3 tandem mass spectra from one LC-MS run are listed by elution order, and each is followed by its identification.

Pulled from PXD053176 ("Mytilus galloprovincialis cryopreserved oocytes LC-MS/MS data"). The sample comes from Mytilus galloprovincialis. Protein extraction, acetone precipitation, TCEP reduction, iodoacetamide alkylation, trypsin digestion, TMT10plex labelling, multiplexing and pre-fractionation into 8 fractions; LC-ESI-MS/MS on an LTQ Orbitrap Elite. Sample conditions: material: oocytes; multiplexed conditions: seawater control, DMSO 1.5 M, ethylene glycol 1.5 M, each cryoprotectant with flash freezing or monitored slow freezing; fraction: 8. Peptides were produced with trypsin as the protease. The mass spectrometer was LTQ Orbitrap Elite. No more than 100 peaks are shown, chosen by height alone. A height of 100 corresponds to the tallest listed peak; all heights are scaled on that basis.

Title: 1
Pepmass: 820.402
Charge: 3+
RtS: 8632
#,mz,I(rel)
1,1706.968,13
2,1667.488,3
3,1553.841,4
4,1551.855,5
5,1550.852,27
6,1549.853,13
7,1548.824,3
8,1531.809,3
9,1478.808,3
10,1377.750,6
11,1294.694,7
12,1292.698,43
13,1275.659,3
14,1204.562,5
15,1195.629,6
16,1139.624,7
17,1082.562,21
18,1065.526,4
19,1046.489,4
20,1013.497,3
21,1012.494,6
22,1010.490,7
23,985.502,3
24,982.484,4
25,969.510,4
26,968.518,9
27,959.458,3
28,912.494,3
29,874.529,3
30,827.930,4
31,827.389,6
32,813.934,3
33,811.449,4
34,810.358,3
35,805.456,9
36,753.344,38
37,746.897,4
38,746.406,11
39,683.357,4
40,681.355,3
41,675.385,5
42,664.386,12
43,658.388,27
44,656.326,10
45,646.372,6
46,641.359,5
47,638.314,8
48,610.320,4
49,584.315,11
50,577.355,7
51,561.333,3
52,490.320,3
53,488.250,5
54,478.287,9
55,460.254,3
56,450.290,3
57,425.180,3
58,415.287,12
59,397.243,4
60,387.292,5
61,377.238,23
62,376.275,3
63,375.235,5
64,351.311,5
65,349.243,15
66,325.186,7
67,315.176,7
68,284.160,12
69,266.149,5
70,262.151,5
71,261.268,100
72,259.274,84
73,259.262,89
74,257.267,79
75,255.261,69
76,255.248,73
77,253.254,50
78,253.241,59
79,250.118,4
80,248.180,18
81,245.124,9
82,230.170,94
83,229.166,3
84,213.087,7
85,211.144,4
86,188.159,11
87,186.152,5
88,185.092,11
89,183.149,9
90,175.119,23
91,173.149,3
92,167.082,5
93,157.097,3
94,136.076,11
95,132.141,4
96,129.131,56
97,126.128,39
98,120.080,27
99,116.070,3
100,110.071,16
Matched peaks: 110.071 [immonium H] | 120.080 [immonium F] | 126.128 [tag reporter] | 129.131 [tag reporter] | 175.119 [y1] | 230.170 [whole tag] | 349.243 [a1] | 377.238 [b1] | 490.320 [b2] | 577.355 [b3] | 646.372 [b4-H2O] | 664.386 [b4] | 683.357 [y6] | 811.449 [b5] | 912.494 [b6] | 959.458 [y8] | 1046.489 [y9] | 1204.562 [y11]
Rank 1: (+229.16)-FISSFTPDMSASFEHSGNLR
Confidence in the match: 90%
Molecular formula: C106[13C]4H164N27[15N]O34S; Explained intensity: 23%; Residues the ladder does not order: P7-M9, S10-A11, F13-E14, H15-L19

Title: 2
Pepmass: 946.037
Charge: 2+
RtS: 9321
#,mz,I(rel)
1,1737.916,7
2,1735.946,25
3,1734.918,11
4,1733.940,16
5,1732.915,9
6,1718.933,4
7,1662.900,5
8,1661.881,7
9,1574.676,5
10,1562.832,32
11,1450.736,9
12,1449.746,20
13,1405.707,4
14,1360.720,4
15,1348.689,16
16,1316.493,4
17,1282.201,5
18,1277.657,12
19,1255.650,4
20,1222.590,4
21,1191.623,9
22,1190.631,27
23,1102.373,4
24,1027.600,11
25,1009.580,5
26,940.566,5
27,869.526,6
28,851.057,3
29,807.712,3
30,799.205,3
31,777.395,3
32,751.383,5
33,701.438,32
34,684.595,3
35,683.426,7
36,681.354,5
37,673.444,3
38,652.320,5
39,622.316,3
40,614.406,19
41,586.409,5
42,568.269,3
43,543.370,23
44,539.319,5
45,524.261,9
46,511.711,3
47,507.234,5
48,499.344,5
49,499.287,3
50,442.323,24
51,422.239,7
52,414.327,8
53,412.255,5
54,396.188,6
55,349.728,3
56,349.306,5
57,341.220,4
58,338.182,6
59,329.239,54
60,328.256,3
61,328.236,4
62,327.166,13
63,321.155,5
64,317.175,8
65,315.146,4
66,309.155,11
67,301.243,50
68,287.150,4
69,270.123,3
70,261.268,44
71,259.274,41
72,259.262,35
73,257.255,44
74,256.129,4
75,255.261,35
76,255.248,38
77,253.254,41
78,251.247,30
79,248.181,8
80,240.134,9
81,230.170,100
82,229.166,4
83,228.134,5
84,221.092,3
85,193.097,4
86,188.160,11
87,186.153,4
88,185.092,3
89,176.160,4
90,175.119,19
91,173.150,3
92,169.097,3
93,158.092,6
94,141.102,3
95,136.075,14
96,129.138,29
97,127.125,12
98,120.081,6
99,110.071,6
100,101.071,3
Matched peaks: 101.071 [immonium Q] | 127.125 [tag reporter] | 129.138 [tag reporter] | 136.075 [immonium Y] | 158.092 [y1-NH3] | 175.119 [y1] | 230.170 [whole tag] | 240.134 [internal PAA] | 256.129 [internal ASP] | 301.243 [a1] | 321.155 [y2-NH3] | 327.166 [internal ASPA] | 329.239 [b1] | 338.182 [y2] | 341.220 [internal IVQ] | 414.327 [a2] | 442.323 [b2] | 507.234 [y3-NH3] | 524.261 [y3] | 539.319 [internal PAASIV] | 543.370 [b3] | 586.409 [a4] | 614.406 [b4] | 652.320 [y4] | 673.444 [a5] | 683.426 [b5-H2O] | 701.438 [b5] | 751.383 [y5] | 869.526 [b7] | 940.566 [b8] | 1009.580 [b9-H2O] | 1027.600 [b9] | 1190.631 [y10] | 1277.657 [y11] | 1348.689 [y12] | 1449.746 [y13] | 1562.832 [y14]
Rank 1: (+229.16)-VITASPAASIVQWYR
Confidence in the match: 99%
Molecular formula: C85[13C]4H140N21[15N]O23; Explained intensity: 50%; Protein's organism: Mytilus galloprovincialis; Residues the ladder does not order: P6-A7

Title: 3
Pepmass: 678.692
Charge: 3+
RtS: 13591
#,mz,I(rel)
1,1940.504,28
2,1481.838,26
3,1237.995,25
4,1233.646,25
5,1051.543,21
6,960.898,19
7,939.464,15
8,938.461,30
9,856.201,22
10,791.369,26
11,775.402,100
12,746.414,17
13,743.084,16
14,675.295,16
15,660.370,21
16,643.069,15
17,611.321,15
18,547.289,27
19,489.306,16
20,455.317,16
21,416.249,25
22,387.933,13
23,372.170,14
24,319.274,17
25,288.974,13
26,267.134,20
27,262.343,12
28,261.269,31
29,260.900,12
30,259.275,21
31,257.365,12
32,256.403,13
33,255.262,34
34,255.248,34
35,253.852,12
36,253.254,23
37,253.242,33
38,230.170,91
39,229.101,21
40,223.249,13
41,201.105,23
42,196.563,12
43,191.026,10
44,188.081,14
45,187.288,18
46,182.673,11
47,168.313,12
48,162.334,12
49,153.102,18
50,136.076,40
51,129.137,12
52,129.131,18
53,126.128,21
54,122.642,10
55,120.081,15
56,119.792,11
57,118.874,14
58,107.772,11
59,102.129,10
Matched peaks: 120.081 [immonium F] | 126.128 [tag reporter] | 129.131 [tag reporter] | 129.137 [tag reporter] | 136.076 [immonium Y] | 230.170 [whole tag] | 267.134 [y2] | 416.249 [b1] | 547.289 [b2] | 660.370 [b3] | 775.402 [b4] | 938.461 [b5] | 939.464 [b5 13C] | 1051.543 [b6]
Rank 1: (+229.16)-WMLDYLMK(+229.16)PMTF
Confidence in the match: 99%
Molecular formula: C91[13C]8H150N16[15N]2O21S3; Explained intensity: 36%; Protein's organism: Mytilus galloprovincialis; Residues the ladder does not order: M7-M10, T11-F12